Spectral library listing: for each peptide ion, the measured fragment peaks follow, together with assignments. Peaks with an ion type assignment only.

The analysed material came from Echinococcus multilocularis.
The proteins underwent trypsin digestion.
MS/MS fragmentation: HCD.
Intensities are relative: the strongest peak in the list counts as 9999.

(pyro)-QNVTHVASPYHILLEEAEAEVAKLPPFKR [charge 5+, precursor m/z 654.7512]
644.387 [9999](y5)  609.288 [4978](b11²⁺)  665.829 [4209](b12²⁺)  722.372 [4023](b13²⁺)  628.380 [2846](y11²⁺)
757.471 [2812](y6)  843.434 [2663](b15²⁺)  907.955 [2462](b16²⁺)  547.335 [2202](y4)  778.913 [2008](b14²⁺)
1080.510 [1888](b10)  563.256 [1420](b5)  943.473 [1400](b17²⁺)  662.325 [1394](b6)  322.697 [1356](y5²⁺)
692.899 [1317](y12²⁺)  956.603 [1304](y8)  528.340 [1213](y9²⁺)  592.861 [1183](y10²⁺)  728.420 [1006](y13²⁺)
478.804 [891](y8²⁺)  820.391 [831](b8)  300.155 [825](internal AEV)  330.128 [804](internal EEA)  312.118 [770](internal EEA-H2O)
1007.990 [691](b18²⁺)  802.385 [675](b8-H2O)  470.276 [654](internal PPFK)  1217.560 [597](b11)  243.133 [580](internal LE)
259.091 [573](internal EE)  227.175 [560](internal IL)  683.893 [540](y12-H2O²⁺)  419.255 [462](y11³⁺)  792.941 [459](y14²⁺)
412.291 [446](internal VAKL)  1055.665 [442](y9)  229.117 [440](internal EV)  1330.651 [401](b12)  535.260 [399](a5)
450.279 [393](y3)  241.081 [375](internal EE-H2O)  371.190 [373](internal AEVA)  313.223 [369](internal AKL)  583.853 [366](y10-H2O²⁺)
ID confidence: confident, 99%